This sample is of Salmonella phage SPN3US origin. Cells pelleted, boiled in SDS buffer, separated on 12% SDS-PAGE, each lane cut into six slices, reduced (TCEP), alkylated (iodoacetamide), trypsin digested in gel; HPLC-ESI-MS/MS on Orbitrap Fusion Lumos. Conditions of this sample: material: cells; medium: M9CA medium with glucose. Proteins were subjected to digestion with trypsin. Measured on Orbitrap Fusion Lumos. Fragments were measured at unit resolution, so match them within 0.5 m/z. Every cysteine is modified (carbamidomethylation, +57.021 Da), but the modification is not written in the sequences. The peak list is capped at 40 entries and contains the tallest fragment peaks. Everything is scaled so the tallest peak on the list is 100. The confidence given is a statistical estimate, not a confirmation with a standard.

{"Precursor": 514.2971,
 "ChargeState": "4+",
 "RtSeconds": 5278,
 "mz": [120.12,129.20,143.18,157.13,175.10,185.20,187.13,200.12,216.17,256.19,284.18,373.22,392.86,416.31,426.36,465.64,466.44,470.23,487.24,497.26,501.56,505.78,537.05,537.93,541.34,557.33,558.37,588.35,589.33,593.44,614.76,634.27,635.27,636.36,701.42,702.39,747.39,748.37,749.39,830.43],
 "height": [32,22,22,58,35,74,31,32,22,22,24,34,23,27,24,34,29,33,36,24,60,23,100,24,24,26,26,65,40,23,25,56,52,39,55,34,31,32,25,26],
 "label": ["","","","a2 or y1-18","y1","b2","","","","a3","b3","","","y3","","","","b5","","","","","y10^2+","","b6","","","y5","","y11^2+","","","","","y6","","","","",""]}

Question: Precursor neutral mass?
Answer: Neutral mass: 2053.159 Da; formula: (m/z − 1.00728) × 4.

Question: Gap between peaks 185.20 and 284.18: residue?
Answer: Gap of 98.98 observed, consistent with residue mass 99.07 for valine (V).

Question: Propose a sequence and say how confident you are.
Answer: LAVGEALTNIAATQIGDIKR
Confidence in the match: 0.99

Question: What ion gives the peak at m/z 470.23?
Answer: m/z 470.23 is due to b5, that is, the first 5 residues (LAVGE), charge 1+.